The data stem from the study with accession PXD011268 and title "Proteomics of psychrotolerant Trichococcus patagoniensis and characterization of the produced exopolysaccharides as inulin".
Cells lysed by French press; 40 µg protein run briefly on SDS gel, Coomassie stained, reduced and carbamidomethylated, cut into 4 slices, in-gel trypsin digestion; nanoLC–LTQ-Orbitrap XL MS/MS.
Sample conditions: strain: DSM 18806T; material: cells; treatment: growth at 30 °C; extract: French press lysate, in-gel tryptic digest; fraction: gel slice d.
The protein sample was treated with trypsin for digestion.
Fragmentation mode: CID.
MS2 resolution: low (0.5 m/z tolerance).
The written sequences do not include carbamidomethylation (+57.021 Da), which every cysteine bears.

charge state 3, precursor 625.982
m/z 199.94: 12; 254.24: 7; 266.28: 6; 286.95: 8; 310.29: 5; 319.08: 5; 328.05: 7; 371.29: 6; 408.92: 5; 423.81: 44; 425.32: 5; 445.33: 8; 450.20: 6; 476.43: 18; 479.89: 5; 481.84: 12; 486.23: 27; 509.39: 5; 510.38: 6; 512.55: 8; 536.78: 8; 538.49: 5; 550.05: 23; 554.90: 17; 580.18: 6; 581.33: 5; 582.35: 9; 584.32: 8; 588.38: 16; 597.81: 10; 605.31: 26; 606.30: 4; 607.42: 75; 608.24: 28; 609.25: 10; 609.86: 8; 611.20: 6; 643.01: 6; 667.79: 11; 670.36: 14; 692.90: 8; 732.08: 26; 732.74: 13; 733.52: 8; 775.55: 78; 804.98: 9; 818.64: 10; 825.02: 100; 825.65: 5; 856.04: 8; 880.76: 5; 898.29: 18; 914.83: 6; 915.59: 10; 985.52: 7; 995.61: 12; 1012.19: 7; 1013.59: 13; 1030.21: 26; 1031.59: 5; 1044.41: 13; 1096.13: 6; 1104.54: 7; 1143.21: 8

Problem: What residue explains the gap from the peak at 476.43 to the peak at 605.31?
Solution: The gap equals 128.88 and corresponds to glutamate (E), which has a residue mass of 129.04.

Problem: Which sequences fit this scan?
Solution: NLVSEKEDDLKEETAR (confident, 99%)

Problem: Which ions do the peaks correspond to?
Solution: 476.43 (y4+), 605.31 (y5+), 423.81 (y7++), 667.79 (y11++), 732.08 (y12++), 775.55 (y13++), 825.02 (y14++), 915.59 (b8+), 310.29 (b3-NH3+), 588.38 (y15+++ or y5-NH3+), 606.30 (y5+ isotope)

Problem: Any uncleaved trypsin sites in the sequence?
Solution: Total missed: 2 (after K6 and K11).

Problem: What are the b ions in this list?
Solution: b8.

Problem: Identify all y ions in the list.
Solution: y4, y5, y7, y11, y12, y13 and y14.